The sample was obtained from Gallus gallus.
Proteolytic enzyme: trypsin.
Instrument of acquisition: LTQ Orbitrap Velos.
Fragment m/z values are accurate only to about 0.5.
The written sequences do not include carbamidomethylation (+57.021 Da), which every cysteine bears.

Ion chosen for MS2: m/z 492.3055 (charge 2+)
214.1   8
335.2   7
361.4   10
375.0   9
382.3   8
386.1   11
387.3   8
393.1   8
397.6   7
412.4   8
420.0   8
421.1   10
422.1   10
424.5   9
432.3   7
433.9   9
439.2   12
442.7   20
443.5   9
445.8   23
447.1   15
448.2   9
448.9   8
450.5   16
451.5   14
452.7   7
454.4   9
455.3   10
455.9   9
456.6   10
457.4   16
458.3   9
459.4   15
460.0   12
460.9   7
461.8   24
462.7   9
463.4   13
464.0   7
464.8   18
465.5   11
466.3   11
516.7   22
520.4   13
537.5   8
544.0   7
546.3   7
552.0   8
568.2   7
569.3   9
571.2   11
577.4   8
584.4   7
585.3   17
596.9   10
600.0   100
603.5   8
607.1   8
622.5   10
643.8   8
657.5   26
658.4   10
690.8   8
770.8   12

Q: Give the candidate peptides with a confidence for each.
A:
1) VNIHLLFK | 99%

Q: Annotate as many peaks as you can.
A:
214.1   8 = b2
335.2   7 = unknown
361.4   10 = unknown
375.0   9 = unknown
382.3   8 = unknown
386.1   11 = unknown
387.3   8 = unknown
393.1   8 = unknown
397.6   7 = unknown
412.4   8 = unknown
420.0   8 = unknown
421.1   10 = unknown
422.1   10 = unknown
424.5   9 = unknown
432.3   7 = unknown
433.9   9 = unknown
439.2   12 = unknown
442.7   20 = unknown
443.5   9 = unknown
445.8   23 = unknown
447.1   15 = unknown
448.2   9 = unknown
448.9   8 = unknown
450.5   16 = unknown
451.5   14 = unknown
452.7   7 = unknown
454.4   9 = unknown
455.3   10 = unknown
455.9   9 = unknown
456.6   10 = unknown
457.4   16 = unknown
458.3   9 = unknown
459.4   15 = unknown
460.0   12 = unknown
460.9   7 = unknown
461.8   24 = unknown
462.7   9 = unknown
463.4   13 = unknown
464.0   7 = unknown
464.8   18 = unknown
465.5   11 = unknown
466.3   11 = unknown
516.7   22 = unknown
520.4   13 = y4
537.5   8 = unknown
544.0   7 = unknown
546.3   7 = unknown
552.0   8 = unknown
568.2   7 = unknown
569.3   9 = unknown
571.2   11 = unknown
577.4   8 = b5
584.4   7 = unknown
585.3   17 = unknown
596.9   10 = unknown
600.0   100 = unknown
603.5   8 = unknown
607.1   8 = unknown
622.5   10 = unknown
643.8   8 = unknown
657.5   26 = y5
658.4   10 = y5 13C
690.8   8 = unknown
770.8   12 = y6

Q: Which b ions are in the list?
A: b2 and b5.

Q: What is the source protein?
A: Ovalbumin-related protein X (SERPINB14C) (OVALX, A0A8V0YAS0), residues 137 to 144.